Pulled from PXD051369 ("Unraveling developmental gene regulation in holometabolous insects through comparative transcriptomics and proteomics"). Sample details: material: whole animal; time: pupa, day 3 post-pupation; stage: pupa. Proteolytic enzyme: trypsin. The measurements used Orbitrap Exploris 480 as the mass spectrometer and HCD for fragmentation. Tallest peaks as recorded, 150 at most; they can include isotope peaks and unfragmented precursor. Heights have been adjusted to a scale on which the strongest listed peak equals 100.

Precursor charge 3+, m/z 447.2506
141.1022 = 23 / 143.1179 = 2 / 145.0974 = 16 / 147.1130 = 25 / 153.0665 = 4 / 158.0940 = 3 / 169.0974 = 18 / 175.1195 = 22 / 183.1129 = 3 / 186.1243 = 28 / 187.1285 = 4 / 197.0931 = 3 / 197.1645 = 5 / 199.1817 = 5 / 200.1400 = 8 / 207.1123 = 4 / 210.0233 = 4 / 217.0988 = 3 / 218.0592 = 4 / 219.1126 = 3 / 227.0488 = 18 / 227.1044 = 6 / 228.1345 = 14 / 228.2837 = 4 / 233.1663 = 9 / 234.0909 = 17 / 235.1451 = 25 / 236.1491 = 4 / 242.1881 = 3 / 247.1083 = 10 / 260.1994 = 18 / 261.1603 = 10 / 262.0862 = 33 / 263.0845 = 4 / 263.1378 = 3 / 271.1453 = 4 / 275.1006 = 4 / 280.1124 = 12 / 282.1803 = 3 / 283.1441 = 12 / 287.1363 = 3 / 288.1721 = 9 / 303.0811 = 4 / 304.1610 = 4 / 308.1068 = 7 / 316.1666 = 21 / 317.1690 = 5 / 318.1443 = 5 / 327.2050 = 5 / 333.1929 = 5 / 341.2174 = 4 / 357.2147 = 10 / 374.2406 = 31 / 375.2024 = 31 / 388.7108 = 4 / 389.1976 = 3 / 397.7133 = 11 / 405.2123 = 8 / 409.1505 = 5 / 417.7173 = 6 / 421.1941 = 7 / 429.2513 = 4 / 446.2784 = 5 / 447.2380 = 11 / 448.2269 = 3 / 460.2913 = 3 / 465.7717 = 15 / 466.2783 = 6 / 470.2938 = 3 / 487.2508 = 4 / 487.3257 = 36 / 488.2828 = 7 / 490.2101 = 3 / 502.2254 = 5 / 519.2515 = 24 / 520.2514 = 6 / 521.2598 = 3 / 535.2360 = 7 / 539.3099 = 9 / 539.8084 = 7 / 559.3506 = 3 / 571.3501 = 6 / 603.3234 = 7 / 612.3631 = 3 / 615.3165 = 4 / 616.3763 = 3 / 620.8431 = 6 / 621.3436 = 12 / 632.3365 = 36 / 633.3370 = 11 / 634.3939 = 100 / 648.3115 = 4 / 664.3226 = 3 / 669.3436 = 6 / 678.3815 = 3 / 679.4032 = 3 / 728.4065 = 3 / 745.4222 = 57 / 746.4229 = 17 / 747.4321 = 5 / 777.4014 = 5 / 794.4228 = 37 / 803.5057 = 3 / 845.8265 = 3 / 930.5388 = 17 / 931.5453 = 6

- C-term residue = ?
  Arginine, i.e. R.

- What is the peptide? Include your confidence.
  1. VYFK[+57.0215]ILNTER, 0.90

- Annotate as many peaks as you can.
  158.09: y(1)-NH3 | 175.12: y(1) | 235.15: a(2) | 236.15: a(2) isotope | 263.14: b(2) | 287.14: y(2)-NH3 | 304.16: y(2) | 341.22: int(ILN) | 405.21: y(3) | 446.28: int(FK[+57.0215]I) | 465.77: y(7)^2 | 502.23: y(4)-NH3 | 519.25: y(4) | 520.25: y(4) isotope | 521.26: y(4) 2nd isotope | 539.31: y(8)^2 | 539.81: y(8)^2 isotope | 615.32: y(5)-NH3 | 620.84: y(9)^2 | 632.34: y(5) | 633.34: y(5) isotope | 728.41: y(6)-NH3 | 745.42: y(6) | 746.42: y(6) isotope | 747.43: y(6) 2nd isotope | 930.54: y(7) | 931.55: y(7) isotope

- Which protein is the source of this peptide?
  Low molecular mass lipoprotein 3 (LP3, Q00802), residues 157 to 166 (other genes whose proteins hold it: 6).

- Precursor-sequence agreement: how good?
  The calculated value is m/z 447.2505, and the resulting error is +0.3 ppm.

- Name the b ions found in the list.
  b2.